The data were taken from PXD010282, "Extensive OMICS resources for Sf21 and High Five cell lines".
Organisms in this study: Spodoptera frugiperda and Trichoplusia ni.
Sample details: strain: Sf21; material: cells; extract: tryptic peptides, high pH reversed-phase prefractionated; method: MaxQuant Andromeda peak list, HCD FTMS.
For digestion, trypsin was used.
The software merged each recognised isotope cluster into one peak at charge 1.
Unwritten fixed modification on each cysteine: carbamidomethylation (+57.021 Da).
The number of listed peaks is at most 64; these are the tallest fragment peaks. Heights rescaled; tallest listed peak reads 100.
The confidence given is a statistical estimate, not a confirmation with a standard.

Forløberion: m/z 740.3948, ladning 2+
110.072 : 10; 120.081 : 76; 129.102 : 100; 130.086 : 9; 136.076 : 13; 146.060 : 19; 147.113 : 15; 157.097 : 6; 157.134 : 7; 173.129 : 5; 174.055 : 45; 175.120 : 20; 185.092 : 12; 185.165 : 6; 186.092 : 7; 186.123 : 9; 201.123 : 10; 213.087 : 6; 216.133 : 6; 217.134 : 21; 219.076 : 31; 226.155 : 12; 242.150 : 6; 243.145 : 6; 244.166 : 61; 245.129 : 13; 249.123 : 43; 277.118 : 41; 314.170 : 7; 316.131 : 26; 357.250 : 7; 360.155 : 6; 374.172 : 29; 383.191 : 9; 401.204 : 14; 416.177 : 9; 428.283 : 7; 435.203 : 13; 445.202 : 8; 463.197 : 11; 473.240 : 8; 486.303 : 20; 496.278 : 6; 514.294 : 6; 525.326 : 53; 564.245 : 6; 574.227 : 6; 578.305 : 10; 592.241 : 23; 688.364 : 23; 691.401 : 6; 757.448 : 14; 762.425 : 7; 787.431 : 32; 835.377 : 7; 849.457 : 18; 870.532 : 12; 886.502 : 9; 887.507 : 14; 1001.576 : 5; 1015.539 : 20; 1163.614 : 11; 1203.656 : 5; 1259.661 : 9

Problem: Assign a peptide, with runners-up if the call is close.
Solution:
- FETTMISLEALPK (prob. 99%)

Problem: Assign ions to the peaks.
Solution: 147.113 y1; 244.166 y2; 357.250 y3; 428.283 y4; 757.448 y7; 870.532 y8; 1001.576 y9; 1203.656 y11; 277.118 b2; 129.102 y1-H2O; 130.086 y1-NH3; 226.155 y2-H2O; 360.155 b3-H2O; 592.241 b5-H2O; 249.123 a2; 314.170 internal-LEA; 401.204 internal-SLEA; 120.081 imm(F)

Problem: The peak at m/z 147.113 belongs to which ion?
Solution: Ion y1 is the peak at m/z 147.113: the last residue (K), charge 1+.

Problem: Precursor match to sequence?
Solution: Compared with the calculated m/z (740.3918), the error amounts to +4.0 ppm.